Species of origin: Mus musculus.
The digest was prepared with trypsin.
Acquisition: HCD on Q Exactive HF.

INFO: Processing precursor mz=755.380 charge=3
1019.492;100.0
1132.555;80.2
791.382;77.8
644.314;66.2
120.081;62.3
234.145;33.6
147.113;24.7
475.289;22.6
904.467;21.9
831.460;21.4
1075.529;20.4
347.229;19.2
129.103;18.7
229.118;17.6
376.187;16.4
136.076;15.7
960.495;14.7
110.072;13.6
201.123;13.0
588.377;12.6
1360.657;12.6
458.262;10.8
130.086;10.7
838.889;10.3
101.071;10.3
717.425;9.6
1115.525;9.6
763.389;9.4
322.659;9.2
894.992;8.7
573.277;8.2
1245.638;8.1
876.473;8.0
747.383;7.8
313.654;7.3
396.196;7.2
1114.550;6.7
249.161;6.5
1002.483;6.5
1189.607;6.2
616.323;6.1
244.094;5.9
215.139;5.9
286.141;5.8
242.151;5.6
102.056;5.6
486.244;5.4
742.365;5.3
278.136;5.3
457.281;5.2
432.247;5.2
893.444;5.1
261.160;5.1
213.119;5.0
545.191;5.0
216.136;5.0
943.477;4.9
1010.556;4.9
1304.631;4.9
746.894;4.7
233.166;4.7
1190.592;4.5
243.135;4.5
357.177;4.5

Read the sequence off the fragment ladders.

The precursor m/z of 755.380 at charge 3+ translates to a neutral mass of 2263.118 Da.

With water plus a proton (19.018) as the starting point, the y ladder from the C-terminus reads:
y1 147.113: +128.095 = K
y2 234.145: +87.032 = S
y3 347.229: +113.084 = L/I
y4 475.289: +128.060 = Q
y5 588.377: +113.088 = L/I
y6 717.425: +129.048 = E
y7 831.460: +114.035 = N
y8 960.495: +129.035 = E
y9 1075.529: +115.034 = D
y11 1245.638: +170.109 = a gap (could be A + V, or G + L/I, in either order)
y12 1360.657: +115.019 = D
Delta mass, final y ion to intact peptide (MH+): 903.47 = an unassigned stretch

b ions, from the N-terminus, starting at a proton (1.007):
b? 486.244: +485.237 = an unassigned stretch
b? 573.277: +87.033 = S
b? 644.314: +71.037 = A
b? 791.382: +147.068 = F
b? 904.467: +113.085 = L/I
b? 1019.492: +115.025 = D
b? 1189.607: +170.115 = a gap (could be A + V, or G + L/I, in either order)
b? 1304.631: +115.024 = D

The steps fix [gap 485.237]SAFLD[gap 170.115]DENELQLSK, where a mass stands for residues that they leave open. L = Leu or Ile.

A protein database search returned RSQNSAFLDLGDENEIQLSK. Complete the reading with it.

RSQN weighs 485.235, for the gap of 485.237.
LG weighs 170.106, for the gap of 170.115.
Whole peptide: calculated 2263.108 Da, measured 2263.118.

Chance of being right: 99%
Annotated peaks: immonium Q 101.071; immonium E 102.056; immonium F 120.081; y1-H2O+ 129.103; y1-NH3+ 130.086; y1+ 147.113; internal LS 201.123; internal EI-CO 215.139; y2-H2O+ 216.136; internal LD 229.118; internal FL-CO 233.166; y2+ 234.145; internal IQ 242.151; internal EI 243.135; internal EN 244.094; internal FL 261.160; b5-H2O++ 278.136; internal DLG 286.141; b6-H2O++ 313.654; b6++ 322.659; y3+ 347.229; internal NEI 357.177; internal FLD 376.187; b7++ 396.196; y4-H2O+ 457.281; y4-NH3+ 458.262; y4+ 475.289; b4+ 486.244; b5+ 573.277; y5+ 588.377; a6+ 616.323; b6+ 644.314; y6+ 717.425; a7+ 763.389; b7+ 791.382; y7+ 831.460; b15++ 838.889; a8+ 876.473; b8+ 904.467; y8-NH3+ 943.477; y8+ 960.495; b9+ 1019.492; y9+ 1075.529; y10-NH3+ 1115.525; b11+ 1189.607; y11+ 1245.638; b12+ 1304.631; y12+ 1360.657